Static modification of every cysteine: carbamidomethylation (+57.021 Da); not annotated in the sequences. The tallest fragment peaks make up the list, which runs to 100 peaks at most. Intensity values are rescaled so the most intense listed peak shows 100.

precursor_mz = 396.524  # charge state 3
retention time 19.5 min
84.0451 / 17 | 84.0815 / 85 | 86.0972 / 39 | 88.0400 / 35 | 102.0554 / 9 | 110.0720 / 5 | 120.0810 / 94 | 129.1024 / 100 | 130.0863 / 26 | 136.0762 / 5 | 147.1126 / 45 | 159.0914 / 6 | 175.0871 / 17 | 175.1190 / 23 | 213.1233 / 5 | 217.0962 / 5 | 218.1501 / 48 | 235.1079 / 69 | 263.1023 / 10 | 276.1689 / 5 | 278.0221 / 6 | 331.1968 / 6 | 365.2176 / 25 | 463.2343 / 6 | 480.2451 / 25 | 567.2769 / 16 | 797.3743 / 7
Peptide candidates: {"DFKETSDFAK": 0.99}
PTMs: none
Elemental formula: C53H78N12O19
Calculated monoisotopic mass: 1186.5506 Da
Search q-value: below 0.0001
Source protein: Transcriptional repressor NrdR (nrdR, B8H533)
Position in protein: 133-142
Taxon: Caulobacter vibrioides
Observed mass: 1186.550 Da
Identified fragments: [(84.0451, "E-H2O immonium"), (84.0815, "K-NH3 immonium"), (88.0400, "a1"), (102.0554, "E immonium"), (120.0810, "F immonium"), (129.1024, "y1-H2O"), (130.0863, "y1-NH3"), (147.1126, "y1"), (218.1501, "y2"), (235.1079, "a2"), (263.1023, "b2"), (276.1689, "int FK"), (365.2176, "y3"), (463.2343, "y8^2"), (480.2451, "y4"), (567.2769, "y5"), (797.3743, "y7")]

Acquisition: The sample was sourced from Caulobacter vibrioides. The study maps protein interaction partners of the cell-division regulator DipM and its autolysin targets in Caulobacter crescentus by crosslinking co-immunoprecipitation and mass spectrometry. These runs belong to the SdpA-FLAG bait experiment, in which the FLAG-tagged lytic transglycosylase SdpA is compared with an untagged SdpA control strain. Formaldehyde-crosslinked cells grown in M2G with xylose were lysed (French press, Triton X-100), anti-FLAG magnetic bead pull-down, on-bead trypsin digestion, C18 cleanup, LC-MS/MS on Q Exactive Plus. enzyme=trypsin. Note that the data were acquired on Q Exactive Plus with HCD fragmentation.